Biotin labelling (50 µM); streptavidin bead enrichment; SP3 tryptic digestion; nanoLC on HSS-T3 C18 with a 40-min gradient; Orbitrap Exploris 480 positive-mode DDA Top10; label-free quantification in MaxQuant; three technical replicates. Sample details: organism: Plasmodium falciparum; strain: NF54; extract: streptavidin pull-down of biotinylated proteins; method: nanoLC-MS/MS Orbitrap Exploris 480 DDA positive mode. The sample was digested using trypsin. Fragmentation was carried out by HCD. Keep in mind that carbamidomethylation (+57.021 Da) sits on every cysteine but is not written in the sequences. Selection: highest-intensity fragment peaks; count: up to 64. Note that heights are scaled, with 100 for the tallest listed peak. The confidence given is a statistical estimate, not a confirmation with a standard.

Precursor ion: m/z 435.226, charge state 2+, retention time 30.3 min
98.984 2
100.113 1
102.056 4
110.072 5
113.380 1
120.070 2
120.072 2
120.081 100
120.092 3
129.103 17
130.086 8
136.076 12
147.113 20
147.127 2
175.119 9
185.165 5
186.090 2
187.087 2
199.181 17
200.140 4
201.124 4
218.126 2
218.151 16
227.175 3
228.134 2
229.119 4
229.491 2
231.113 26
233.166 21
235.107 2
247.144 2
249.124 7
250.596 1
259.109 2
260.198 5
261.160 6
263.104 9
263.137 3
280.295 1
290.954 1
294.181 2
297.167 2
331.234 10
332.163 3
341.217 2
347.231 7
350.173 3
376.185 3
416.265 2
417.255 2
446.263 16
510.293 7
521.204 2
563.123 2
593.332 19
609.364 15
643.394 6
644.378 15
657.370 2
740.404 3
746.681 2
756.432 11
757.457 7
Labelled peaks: 147.11 (y1+ +K); 218.15 (y2+ +A); 331.23 (y3+ +L); 446.26 (y4+ +D); 593.33 (y5+ +F); 297.17 (y5++); 740.40 (y6+ +F); 129.10 (y1-H2O+); 130.09 (y1-NH3+); 200.14 (y2-H2O+); 201.12 (y2-NH3+); 259.11 (b2-H2O+); 521.20 (b4-H2O+); 102.06 (a1+); 249.12 (a2+); 229.12 (DL internal); 235.11 (FD-CO internal); 263.10 (FD internal); 376.19 (FDL internal); 120.08 (imm(F))
Best match: EFFDLAK
ID confidence: secure, 99%
Modifications: none
Monoisotopic mass: 868.4331 Da
Neutral mass: 868.437 Da
Likely also present: LFVYSLK, 2+, precursor 435.26. Ions: 260.20 (y2+); 261.16 (b2+); 347.23 (y3+); 510.29 (y4+); 609.36 (y5+); 756.43 (y6+)